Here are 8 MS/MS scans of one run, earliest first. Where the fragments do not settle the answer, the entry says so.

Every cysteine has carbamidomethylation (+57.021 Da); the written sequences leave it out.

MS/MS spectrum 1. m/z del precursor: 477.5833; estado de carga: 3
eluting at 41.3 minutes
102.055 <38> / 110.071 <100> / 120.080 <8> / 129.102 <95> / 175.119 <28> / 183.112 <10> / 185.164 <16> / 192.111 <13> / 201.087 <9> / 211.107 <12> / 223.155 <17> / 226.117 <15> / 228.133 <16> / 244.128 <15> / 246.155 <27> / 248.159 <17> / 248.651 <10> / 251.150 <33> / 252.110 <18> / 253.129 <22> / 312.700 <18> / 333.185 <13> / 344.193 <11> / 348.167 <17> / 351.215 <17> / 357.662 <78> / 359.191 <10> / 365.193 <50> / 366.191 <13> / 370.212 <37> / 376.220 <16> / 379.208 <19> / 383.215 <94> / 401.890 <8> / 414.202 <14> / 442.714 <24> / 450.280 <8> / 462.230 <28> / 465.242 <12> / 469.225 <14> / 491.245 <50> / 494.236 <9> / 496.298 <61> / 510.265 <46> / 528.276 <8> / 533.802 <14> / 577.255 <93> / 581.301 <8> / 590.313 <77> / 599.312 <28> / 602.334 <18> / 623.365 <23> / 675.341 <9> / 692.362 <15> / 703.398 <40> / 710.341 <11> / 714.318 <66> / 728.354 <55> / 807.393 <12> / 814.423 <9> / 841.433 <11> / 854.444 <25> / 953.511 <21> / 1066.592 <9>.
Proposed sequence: KNTPSAEIVDQTK
How sure: 0.90
Alternatives: none found
Elemental formula: C60H103N17O23 | Precursor error: -9.2 ppm | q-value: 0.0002
Identified fragments:
102.055 <38> <immonium E> / 110.071 <100> <none> / 120.080 <8> <none> / 129.102 <95> <y1-H2O> / 175.119 <28> <none> / 183.112 <10> <none> / 185.164 <16> <none> / 192.111 <13> <none> / 201.087 <9> <none> / 211.107 <12> <none> / 223.155 <17> <none> / 226.117 <15> <b2-NH3> / 228.133 <16> <none> / 244.128 <15> <none> / 246.155 <27> <none> / 248.159 <17> <y2> / 248.651 <10> <none> / 251.150 <33> <none> / 252.110 <18> <none> / 253.129 <22> <none> / 312.700 <18> <none> / 333.185 <13> <none> / 344.193 <11> <b3> / 348.167 <17> <none> / 351.215 <17> <none> / 357.662 <78> <none> / 359.191 <10> <y3-NH3> / 365.193 <50> <none> / 366.191 <13> <none> / 370.212 <37> <none> / 376.220 <16> <y3> / 379.208 <19> <none> / 383.215 <94> <none> / 401.890 <8> <none> / 414.202 <14> <none> / 442.714 <24> <none> / 450.280 <8> <none> / 462.230 <28> <none> / 465.242 <12> <none> / 469.225 <14> <none> / 491.245 <50> <y4> / 494.236 <9> <none> / 496.298 <61> <none> / 510.265 <46> <b5-H2O> / 528.276 <8> <b5> / 533.802 <14> <none> / 577.255 <93> <none> / 581.301 <8> <b6-H2O> / 590.313 <77> <y5> / 599.312 <28> <b6> / 602.334 <18> <none> / 623.365 <23> <none> / 675.341 <9> <none> / 692.362 <15> <none> / 703.398 <40> <y6> / 710.341 <11> <b7-H2O> / 714.318 <66> <none> / 728.354 <55> <b7> / 807.393 <12> <none> / 814.423 <9> <y7-H2O> / 841.433 <11> <b8> / 854.444 <25> <none> / 953.511 <21> <none> / 1066.592 <9> <none>.
Probable co-eluting peptide: LNHLVDDKIHAR (3+, m/z 477.60): 175.119 (y1); 228.133 (b2); 246.155 (y2); 365.193 (b3); 383.215 (y3); 496.298 (y4); 807.393 (b7); 854.444 (y7); 953.511 (y8); 1066.592 (y9)

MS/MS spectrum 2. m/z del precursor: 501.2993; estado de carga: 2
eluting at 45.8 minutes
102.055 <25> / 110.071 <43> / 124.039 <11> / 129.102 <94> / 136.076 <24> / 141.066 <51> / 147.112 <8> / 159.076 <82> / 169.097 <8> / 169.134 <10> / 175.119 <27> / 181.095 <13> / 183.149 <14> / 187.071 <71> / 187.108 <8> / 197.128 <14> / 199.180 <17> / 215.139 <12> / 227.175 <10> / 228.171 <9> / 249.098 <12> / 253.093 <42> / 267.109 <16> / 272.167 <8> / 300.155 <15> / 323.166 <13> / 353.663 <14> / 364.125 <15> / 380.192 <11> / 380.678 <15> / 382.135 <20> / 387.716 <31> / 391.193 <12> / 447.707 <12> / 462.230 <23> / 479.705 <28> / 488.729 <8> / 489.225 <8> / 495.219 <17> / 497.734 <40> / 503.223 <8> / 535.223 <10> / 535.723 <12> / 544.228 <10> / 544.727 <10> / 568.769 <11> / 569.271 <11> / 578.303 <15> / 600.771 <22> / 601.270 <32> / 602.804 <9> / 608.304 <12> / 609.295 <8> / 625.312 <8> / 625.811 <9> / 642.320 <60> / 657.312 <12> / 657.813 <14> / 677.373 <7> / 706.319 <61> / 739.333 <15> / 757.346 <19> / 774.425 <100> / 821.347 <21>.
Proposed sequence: KVPVQFGAR
How sure: 0.90
Alternatives: none found
Elemental formula: C46H76N14O11 | Precursor error: +2.2 ppm | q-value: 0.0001
Identified fragments:
102.055 <25> <none> / 110.071 <43> <none> / 124.039 <11> <none> / 129.102 <94> <none> / 136.076 <24> <none> / 141.066 <51> <none> / 147.112 <8> <none> / 159.076 <82> <none> / 169.097 <8> <none> / 169.134 <10> <none> / 175.119 <27> <y1> / 181.095 <13> <none> / 183.149 <14> <none> / 187.071 <71> <none> / 187.108 <8> <none> / 197.128 <14> <none> / 199.180 <17> <none> / 215.139 <12> <none> / 227.175 <10> <none> / 228.171 <9> <b2> / 249.098 <12> <none> / 253.093 <42> <none> / 267.109 <16> <none> / 272.167 <8> <none> / 300.155 <15> <none> / 323.166 <13> <none> / 353.663 <14> <none> / 364.125 <15> <none> / 380.192 <11> <none> / 380.678 <15> <none> / 382.135 <20> <none> / 387.716 <31> <y7(2+)> / 391.193 <12> <none> / 447.707 <12> <none> / 462.230 <23> <none> / 479.705 <28> <none> / 488.729 <8> <none> / 489.225 <8> <none> / 495.219 <17> <none> / 497.734 <40> <none> / 503.223 <8> <none> / 535.223 <10> <none> / 535.723 <12> <none> / 544.228 <10> <none> / 544.727 <10> <none> / 568.769 <11> <none> / 569.271 <11> <none> / 578.303 <15> <y5> / 600.771 <22> <none> / 601.270 <32> <none> / 602.804 <9> <none> / 608.304 <12> <none> / 609.295 <8> <none> / 625.312 <8> <none> / 625.811 <9> <none> / 642.320 <60> <none> / 657.312 <12> <none> / 657.813 <14> <none> / 677.373 <7> <y6> / 706.319 <61> <none> / 739.333 <15> <none> / 757.346 <19> <none> / 774.425 <100> <y7> / 821.347 <21> <none>.
Probable co-eluting peptide: GEILEHDPM[Oxidation]ASER (3+, m/z 500.56): 187.071 (b2); 300.155 (b3); 391.193 (y3); 462.230 (y4); 706.319 (y6); 821.347 (y7)

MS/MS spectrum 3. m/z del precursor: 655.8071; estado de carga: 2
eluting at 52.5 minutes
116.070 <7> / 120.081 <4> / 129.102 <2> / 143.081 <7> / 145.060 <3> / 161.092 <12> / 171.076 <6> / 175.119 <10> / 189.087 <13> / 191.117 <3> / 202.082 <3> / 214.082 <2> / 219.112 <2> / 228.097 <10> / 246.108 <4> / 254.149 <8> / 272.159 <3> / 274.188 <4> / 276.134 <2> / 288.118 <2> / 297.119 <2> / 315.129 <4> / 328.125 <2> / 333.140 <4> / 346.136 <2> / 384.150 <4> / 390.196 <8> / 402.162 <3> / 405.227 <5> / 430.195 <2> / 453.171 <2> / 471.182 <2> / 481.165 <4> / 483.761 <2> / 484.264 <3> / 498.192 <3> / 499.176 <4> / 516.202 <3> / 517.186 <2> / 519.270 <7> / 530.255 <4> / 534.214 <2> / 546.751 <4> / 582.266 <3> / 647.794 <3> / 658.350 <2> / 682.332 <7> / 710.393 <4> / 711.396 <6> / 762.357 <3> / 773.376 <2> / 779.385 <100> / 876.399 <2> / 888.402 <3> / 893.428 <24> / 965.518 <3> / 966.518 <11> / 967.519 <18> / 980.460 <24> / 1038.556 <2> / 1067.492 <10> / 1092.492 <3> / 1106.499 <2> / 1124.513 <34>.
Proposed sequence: FAGFDDKPEER
How sure: 0.90
Alternatives: none found
Elemental formula: C58H83N15O20 | Precursor error: +4.4 ppm | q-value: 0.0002
Identified fragments:
116.070 <7> <none> / 120.081 <4> <immonium F> / 129.102 <2> <none> / 143.081 <7> <none> / 145.060 <3> <none> / 161.092 <12> <none> / 171.076 <6> <none> / 175.119 <10> <y1> / 189.087 <13> <none> / 191.117 <3> <a2> / 202.082 <3> <none> / 214.082 <2> <none> / 219.112 <2> <b2> / 228.097 <10> <none> / 246.108 <4> <none> / 254.149 <8> <none> / 272.159 <3> <none> / 274.188 <4> <none> / 276.134 <2> <b3> / 288.118 <2> <none> / 297.119 <2> <none> / 315.129 <4> <none> / 328.125 <2> <none> / 333.140 <4> <none> / 346.136 <2> <none> / 384.150 <4> <none> / 390.196 <8> <none> / 402.162 <3> <none> / 405.227 <5> <none> / 430.195 <2> <none> / 453.171 <2> <none> / 471.182 <2> <none> / 481.165 <4> <none> / 483.761 <2> <none> / 484.264 <3> <none> / 498.192 <3> <none> / 499.176 <4> <none> / 516.202 <3> <none> / 517.186 <2> <none> / 519.270 <7> <none> / 530.255 <4> <y4> / 534.214 <2> <none> / 546.751 <4> <y9(2+)> / 582.266 <3> <y10(2+)> / 647.794 <3> <none> / 658.350 <2> <y5> / 682.332 <7> <none> / 710.393 <4> <none> / 711.396 <6> <none> / 762.357 <3> <none> / 773.376 <2> <y6> / 779.385 <100> <none> / 876.399 <2> <none> / 888.402 <3> <y7> / 893.428 <24> <none> / 965.518 <3> <none> / 966.518 <11> <none> / 967.519 <18> <none> / 980.460 <24> <none> / 1038.556 <2> <none> / 1067.492 <10> <none> / 1092.492 <3> <y9> / 1106.499 <2> <none> / 1124.513 <34> <none>.
Probable co-eluting peptide: STGSSNPYNMVR (2+, m/z 656.80): 189.087 (b2); 246.108 (b3); 274.188 (y2); 333.140 (b4); 405.227 (y3); 519.270 (y4); 534.214 (b6); 682.332 (y5); 779.385 (y6); 893.428 (y7); 980.460 (y8); 1067.492 (y9); 1124.513 (y10)

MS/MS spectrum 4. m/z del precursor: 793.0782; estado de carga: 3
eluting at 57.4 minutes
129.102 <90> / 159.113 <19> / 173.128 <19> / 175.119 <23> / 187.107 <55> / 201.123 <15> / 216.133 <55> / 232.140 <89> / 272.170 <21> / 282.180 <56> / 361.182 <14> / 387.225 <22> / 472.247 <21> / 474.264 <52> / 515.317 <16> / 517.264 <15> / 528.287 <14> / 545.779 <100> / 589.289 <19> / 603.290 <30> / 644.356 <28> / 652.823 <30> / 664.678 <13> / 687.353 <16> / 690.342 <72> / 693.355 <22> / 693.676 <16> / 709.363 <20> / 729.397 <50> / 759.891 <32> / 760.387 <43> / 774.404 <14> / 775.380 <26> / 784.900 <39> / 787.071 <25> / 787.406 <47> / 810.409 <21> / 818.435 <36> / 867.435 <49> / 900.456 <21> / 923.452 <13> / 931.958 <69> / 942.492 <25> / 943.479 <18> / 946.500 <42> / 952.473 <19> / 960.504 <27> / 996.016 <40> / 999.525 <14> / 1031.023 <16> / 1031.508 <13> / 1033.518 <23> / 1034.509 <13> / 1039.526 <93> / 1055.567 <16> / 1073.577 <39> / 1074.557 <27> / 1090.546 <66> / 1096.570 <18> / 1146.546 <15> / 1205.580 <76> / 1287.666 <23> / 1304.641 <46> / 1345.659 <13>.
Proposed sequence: VSISKENTTIVDGSGAKTDIEGR
How sure: 0.99
Alternatives: none found
Elemental formula: C98H169N29O39 | Precursor error: -0.2 ppm | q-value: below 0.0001
Identified fragments:
129.102 <90> <none> / 159.113 <19> <a2> / 173.128 <19> <internal SI-CO> / 175.119 <23> <y1> / 187.107 <55> <b2> / 201.123 <15> <internal SI> / 216.133 <55> <internal SK> / 232.140 <89> <y2> / 272.170 <21> <none> / 282.180 <56> <b3-H2O> / 361.182 <14> <y3> / 387.225 <22> <b4> / 472.247 <21> <b9-NH3(2+)> / 474.264 <52> <y4> / 515.317 <16> <b5> / 517.264 <15> <y10(2+)> / 528.287 <14> <b10-H2O(2+)> / 545.779 <100> <y11(2+)> / 589.289 <19> <y5> / 603.290 <30> <y12(2+)> / 644.356 <28> <b6> / 652.823 <30> <y13(2+)> / 664.678 <13> <none> / 687.353 <16> <none> / 690.342 <72> <y6> / 693.355 <22> <none> / 693.676 <16> <none> / 709.363 <20> <y14(2+)> / 729.397 <50> <none> / 759.891 <32> <y15(2+)> / 760.387 <43> <y15(2+) 13C> / 774.404 <14> <none> / 775.380 <26> <none> / 784.900 <39> <none> / 787.071 <25> <precursor-H2O(3+)> / 787.406 <47> <precursor-NH3(3+)> / 810.409 <21> <y16(2+)> / 818.435 <36> <y7> / 867.435 <49> <y17(2+)> / 900.456 <21> <none> / 923.452 <13> <y18-NH3(2+)> / 931.958 <69> <y18(2+)> / 942.492 <25> <b9-H2O> / 943.479 <18> <b9-NH3> / 946.500 <42> <y9> / 952.473 <19> <b19(2+)> / 960.504 <27> <b9> / 996.016 <40> <y19(2+)> / 999.525 <14> <none> / 1031.023 <16> <y20-NH3(2+)> / 1031.508 <13> <none> / 1033.518 <23> <y10> / 1034.509 <13> <none> / 1039.526 <93> <y20(2+)> / 1055.567 <16> <b10-H2O> / 1073.577 <39> <b10> / 1074.557 <27> <none> / 1090.546 <66> <y11> / 1096.570 <18> <none> / 1146.546 <15> <none> / 1205.580 <76> <y12> / 1287.666 <23> <b12> / 1304.641 <46> <y13> / 1345.659 <13> <none>.

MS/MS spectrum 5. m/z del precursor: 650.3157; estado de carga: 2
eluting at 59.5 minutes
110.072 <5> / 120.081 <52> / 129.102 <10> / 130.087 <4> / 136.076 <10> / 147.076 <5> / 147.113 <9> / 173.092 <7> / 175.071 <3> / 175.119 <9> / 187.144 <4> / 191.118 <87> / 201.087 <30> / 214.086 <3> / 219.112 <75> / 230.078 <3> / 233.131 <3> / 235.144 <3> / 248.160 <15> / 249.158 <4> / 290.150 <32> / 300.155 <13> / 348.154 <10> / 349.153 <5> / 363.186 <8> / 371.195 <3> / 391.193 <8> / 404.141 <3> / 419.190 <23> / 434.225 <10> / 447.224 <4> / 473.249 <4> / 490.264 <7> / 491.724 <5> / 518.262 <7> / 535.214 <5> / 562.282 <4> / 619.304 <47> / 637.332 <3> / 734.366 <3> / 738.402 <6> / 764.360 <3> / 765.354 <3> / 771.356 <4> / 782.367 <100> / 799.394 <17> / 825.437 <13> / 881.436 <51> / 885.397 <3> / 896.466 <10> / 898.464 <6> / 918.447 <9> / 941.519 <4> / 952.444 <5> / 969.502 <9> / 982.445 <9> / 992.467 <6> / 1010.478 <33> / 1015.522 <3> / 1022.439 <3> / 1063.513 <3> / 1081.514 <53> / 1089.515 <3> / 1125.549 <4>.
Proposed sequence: AFAEVYGQADTK
How sure: 0.99
Alternatives: none found
Elemental formula: C58H86N14O20 | Precursor error: +2.0 ppm | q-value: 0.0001
Identified fragments:
110.072 <5> <none> / 120.081 <52> <immonium F> / 129.102 <10> <y1-H2O> / 130.087 <4> <y1-NH3> / 136.076 <10> <immonium Y> / 147.076 <5> <none> / 147.113 <9> <y1> / 173.092 <7> <internal AE-CO> / 175.071 <3> <none> / 175.119 <9> <none> / 187.144 <4> <none> / 191.118 <87> <a2> / 201.087 <30> <internal AE> / 214.086 <3> <none> / 219.112 <75> <b2> / 230.078 <3> <none> / 233.131 <3> <none> / 235.144 <3> <none> / 248.160 <15> <y2> / 249.158 <4> <none> / 290.150 <32> <b3> / 300.155 <13> <internal AEV> / 348.154 <10> <internal FAE> / 349.153 <5> <internal YGQ> / 363.186 <8> <y3> / 371.195 <3> <none> / 391.193 <8> <none> / 404.141 <3> <none> / 419.190 <23> <b4> / 434.225 <10> <y4> / 447.224 <4> <internal FAEV> / 473.249 <4> <none> / 490.264 <7> <a5> / 491.724 <5> <none> / 518.262 <7> <b5> / 535.214 <5> <none> / 562.282 <4> <y5> / 619.304 <47> <y6> / 637.332 <3> <none> / 734.366 <3> <none> / 738.402 <6> <none> / 764.360 <3> <y7-H2O> / 765.354 <3> <none> / 771.356 <4> <none> / 782.367 <100> <y7> / 799.394 <17> <none> / 825.437 <13> <none> / 881.436 <51> <y8> / 885.397 <3> <none> / 896.466 <10> <none> / 898.464 <6> <none> / 918.447 <9> <none> / 941.519 <4> <none> / 952.444 <5> <none> / 969.502 <9> <none> / 982.445 <9> <none> / 992.467 <6> <y9-H2O> / 1010.478 <33> <y9> / 1015.522 <3> <none> / 1022.439 <3> <none> / 1063.513 <3> <y10-H2O> / 1081.514 <53> <y10> / 1089.515 <3> <none> / 1125.549 <4> <none>.
Probable co-eluting peptide: RTDLSPEVAPNTYNAM[Oxidation]R (3+, m/z 650.98): 175.119 (y1); 799.394 (b7); 898.464 (b8); 969.502 (b9); 982.445 (y8)

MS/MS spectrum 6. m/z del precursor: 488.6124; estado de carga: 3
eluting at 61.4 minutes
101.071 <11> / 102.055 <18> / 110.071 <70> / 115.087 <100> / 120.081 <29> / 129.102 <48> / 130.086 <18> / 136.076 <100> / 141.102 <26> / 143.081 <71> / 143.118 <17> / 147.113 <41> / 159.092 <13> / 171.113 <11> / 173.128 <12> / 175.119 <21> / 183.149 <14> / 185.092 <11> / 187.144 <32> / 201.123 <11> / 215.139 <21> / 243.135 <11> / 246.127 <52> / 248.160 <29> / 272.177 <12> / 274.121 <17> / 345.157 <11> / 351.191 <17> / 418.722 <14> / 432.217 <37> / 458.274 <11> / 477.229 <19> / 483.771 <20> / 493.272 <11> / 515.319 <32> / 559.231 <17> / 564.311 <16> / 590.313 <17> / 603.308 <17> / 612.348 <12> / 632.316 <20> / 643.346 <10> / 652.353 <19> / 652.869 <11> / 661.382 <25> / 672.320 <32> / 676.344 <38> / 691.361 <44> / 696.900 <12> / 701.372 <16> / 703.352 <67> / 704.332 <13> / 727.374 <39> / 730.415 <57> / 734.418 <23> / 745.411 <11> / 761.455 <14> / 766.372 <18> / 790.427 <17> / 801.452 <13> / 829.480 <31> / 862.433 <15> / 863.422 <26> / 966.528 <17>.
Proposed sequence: AAELLHVSQPAVTK
How sure: 0.99
Alternatives: none found
Elemental formula: C65H110N18O20 | Precursor error: +0.7 ppm | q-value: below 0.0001
Identified fragments:
101.071 <11> <immonium Q> / 102.055 <18> <immonium E> / 110.071 <70> <immonium H> / 115.087 <100> <a2> / 120.081 <29> <none> / 129.102 <48> <y1-H2O> / 130.086 <18> <y1-NH3> / 136.076 <100> <none> / 141.102 <26> <none> / 143.081 <71> <b2> / 143.118 <17> <none> / 147.113 <41> <y1> / 159.092 <13> <none> / 171.113 <11> <none> / 173.128 <12> <none> / 175.119 <21> <none> / 183.149 <14> <none> / 185.092 <11> <none> / 187.144 <32> <none> / 201.123 <11> <y4-NH3(2+)> / 215.139 <21> <none> / 243.135 <11> <none> / 246.127 <52> <none> / 248.160 <29> <y2> / 272.177 <12> <none> / 274.121 <17> <none> / 345.157 <11> <none> / 351.191 <17> <none> / 418.722 <14> <none> / 432.217 <37> <none> / 458.274 <11> <none> / 477.229 <19> <none> / 483.771 <20> <y9(2+)> / 493.272 <11> <none> / 515.319 <32> <y5> / 559.231 <17> <none> / 564.311 <16> <none> / 590.313 <17> <none> / 603.308 <17> <none> / 612.348 <12> <none> / 632.316 <20> <none> / 643.346 <10> <none> / 652.353 <19> <none> / 652.869 <11> <y12-NH3(2+)> / 661.382 <25> <y12(2+)> / 672.320 <32> <none> / 676.344 <38> <none> / 691.361 <44> <none> / 696.900 <12> <y13(2+)> / 701.372 <16> <none> / 703.352 <67> <none> / 704.332 <13> <none> / 727.374 <39> <none> / 730.415 <57> <y7> / 734.418 <23> <b7> / 745.411 <11> <none> / 761.455 <14> <none> / 766.372 <18> <none> / 790.427 <17> <none> / 801.452 <13> <none> / 829.480 <31> <y8> / 862.433 <15> <none> / 863.422 <26> <none> / 966.528 <17> <y9>.

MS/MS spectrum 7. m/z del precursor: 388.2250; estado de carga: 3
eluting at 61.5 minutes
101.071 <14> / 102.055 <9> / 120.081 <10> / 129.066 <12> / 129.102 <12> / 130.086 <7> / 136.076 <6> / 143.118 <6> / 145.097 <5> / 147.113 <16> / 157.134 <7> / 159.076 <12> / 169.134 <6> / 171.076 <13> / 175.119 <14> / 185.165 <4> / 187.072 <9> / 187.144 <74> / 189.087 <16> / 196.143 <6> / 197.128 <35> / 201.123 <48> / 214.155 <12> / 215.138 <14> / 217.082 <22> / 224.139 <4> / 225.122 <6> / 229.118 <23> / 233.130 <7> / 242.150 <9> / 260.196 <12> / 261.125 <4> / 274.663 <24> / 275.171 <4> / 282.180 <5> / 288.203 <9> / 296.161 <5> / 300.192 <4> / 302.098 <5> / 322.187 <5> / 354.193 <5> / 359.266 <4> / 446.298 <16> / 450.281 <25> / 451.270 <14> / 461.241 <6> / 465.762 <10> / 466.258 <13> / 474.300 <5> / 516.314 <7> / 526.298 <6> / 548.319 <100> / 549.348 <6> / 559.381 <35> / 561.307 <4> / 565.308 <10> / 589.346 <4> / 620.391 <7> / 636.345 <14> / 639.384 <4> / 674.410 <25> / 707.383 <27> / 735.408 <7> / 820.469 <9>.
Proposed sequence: TLQLAADFRK
How sure: 0.99
Alternatives: none found
Elemental formula: C52H87N15O15 | Precursor error: +2.2 ppm | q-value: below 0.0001
Identified fragments:
101.071 <14> <immonium Q> / 102.055 <9> <none> / 120.081 <10> <immonium F> / 129.066 <12> <none> / 129.102 <12> <y1-H2O> / 130.086 <7> <y1-NH3> / 136.076 <6> <none> / 143.118 <6> <none> / 145.097 <5> <none> / 147.113 <16> <y1> / 157.134 <7> <none> / 159.076 <12> <none> / 169.134 <6> <none> / 171.076 <13> <none> / 175.119 <14> <none> / 185.165 <4> <none> / 187.072 <9> <none> / 187.144 <74> <a2> / 189.087 <16> <none> / 196.143 <6> <none> / 197.128 <35> <b2-H2O> / 201.123 <48> <none> / 214.155 <12> <none> / 215.138 <14> <b2> / 217.082 <22> <none> / 224.139 <4> <none> / 225.122 <6> <none> / 229.118 <23> <none> / 233.130 <7> <none> / 242.150 <9> <none> / 260.196 <12> <none> / 261.125 <4> <none> / 274.663 <24> <none> / 275.171 <4> <none> / 282.180 <5> <none> / 288.203 <9> <none> / 296.161 <5> <none> / 300.192 <4> <none> / 302.098 <5> <none> / 322.187 <5> <none> / 354.193 <5> <y6(2+)> / 359.266 <4> <none> / 446.298 <16> <none> / 450.281 <25> <y3> / 451.270 <14> <none> / 461.241 <6> <none> / 465.762 <10> <y8-H2O(2+)> / 466.258 <13> <none> / 474.300 <5> <none> / 516.314 <7> <none> / 526.298 <6> <none> / 548.319 <100> <none> / 549.348 <6> <none> / 559.381 <35> <none> / 561.307 <4> <none> / 565.308 <10> <y4> / 589.346 <4> <none> / 620.391 <7> <none> / 636.345 <14> <y5> / 639.384 <4> <none> / 674.410 <25> <none> / 707.383 <27> <y6> / 735.408 <7> <none> / 820.469 <9> <y7>.

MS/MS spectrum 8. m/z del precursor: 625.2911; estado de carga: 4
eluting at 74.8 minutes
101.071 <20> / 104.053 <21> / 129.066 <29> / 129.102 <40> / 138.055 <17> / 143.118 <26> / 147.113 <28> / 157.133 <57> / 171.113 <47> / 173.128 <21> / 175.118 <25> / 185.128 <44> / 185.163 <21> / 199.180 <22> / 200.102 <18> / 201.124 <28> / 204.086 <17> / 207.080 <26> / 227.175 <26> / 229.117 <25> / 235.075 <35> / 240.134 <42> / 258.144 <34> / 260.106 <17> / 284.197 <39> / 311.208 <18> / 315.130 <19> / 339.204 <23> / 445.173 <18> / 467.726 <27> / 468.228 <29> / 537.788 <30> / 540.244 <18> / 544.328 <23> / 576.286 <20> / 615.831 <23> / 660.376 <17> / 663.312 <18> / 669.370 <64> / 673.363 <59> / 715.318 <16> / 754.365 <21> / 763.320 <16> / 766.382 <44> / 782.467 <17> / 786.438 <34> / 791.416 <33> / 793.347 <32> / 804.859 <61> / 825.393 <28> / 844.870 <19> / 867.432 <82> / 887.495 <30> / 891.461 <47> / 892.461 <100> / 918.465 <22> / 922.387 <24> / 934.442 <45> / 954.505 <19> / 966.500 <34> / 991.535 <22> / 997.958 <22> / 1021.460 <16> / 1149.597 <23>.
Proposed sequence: M[Oxidation]SGLVCLLPHGYEGQGPEHSSAR
How sure: 0.60
Alternatives: none found
Identified fragments:
101.071 <20> <immonium Q> / 104.053 <21> <immonium M> / 129.066 <29> <none> / 129.102 <40> <none> / 138.055 <17> <none> / 143.118 <26> <none> / 147.113 <28> <none> / 157.133 <57> <none> / 171.113 <47> <none> / 173.128 <21> <none> / 175.118 <25> <y1> / 185.128 <44> <none> / 185.163 <21> <none> / 199.180 <22> <none> / 200.102 <18> <none> / 201.124 <28> <none> / 204.086 <17> <none> / 207.080 <26> <a2> / 227.175 <26> <none> / 229.117 <25> <none> / 235.075 <35> <b2> / 240.134 <42> <none> / 258.144 <34> <none> / 260.106 <17> <none> / 284.197 <39> <none> / 311.208 <18> <none> / 315.130 <19> <none> / 339.204 <23> <none> / 445.173 <18> <none> / 467.726 <27> <none> / 468.228 <29> <none> / 537.788 <30> <none> / 540.244 <18> <y5-NH3> / 544.328 <23> <none> / 576.286 <20> <none> / 615.831 <23> <none> / 660.376 <17> <none> / 663.312 <18> <none> / 669.370 <64> <none> / 673.363 <59> <none> / 715.318 <16> <none> / 754.365 <21> <none> / 763.320 <16> <none> / 766.382 <44> <none> / 782.467 <17> <none> / 786.438 <34> <none> / 791.416 <33> <none> / 793.347 <32> <none> / 804.859 <61> <y15(2+)> / 825.393 <28> <none> / 844.870 <19> <none> / 867.432 <82> <none> / 887.495 <30> <none> / 891.461 <47> <none> / 892.461 <100> <none> / 918.465 <22> <none> / 922.387 <24> <none> / 934.442 <45> <none> / 954.505 <19> <none> / 966.500 <34> <none> / 991.535 <22> <none> / 997.958 <22> <y18(2+)> / 1021.460 <16> <none> / 1149.597 <23> <none>.
Probable co-eluting peptide: VAIVTGGYSGLGR (2+, m/z 625.35): 171.113 (b2); 284.197 (b3); 766.382 (y8); 867.432 (y9); 966.500 (y10)

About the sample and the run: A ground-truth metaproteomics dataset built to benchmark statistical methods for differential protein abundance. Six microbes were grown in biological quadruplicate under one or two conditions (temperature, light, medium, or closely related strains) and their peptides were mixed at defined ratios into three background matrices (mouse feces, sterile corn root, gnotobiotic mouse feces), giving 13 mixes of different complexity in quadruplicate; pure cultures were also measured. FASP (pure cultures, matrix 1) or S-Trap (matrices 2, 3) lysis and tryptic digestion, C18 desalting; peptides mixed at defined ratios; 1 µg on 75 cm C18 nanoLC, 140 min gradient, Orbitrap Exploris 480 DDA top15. Enzyme: trypsin. Instrument: Orbitrap Exploris 480, HCD.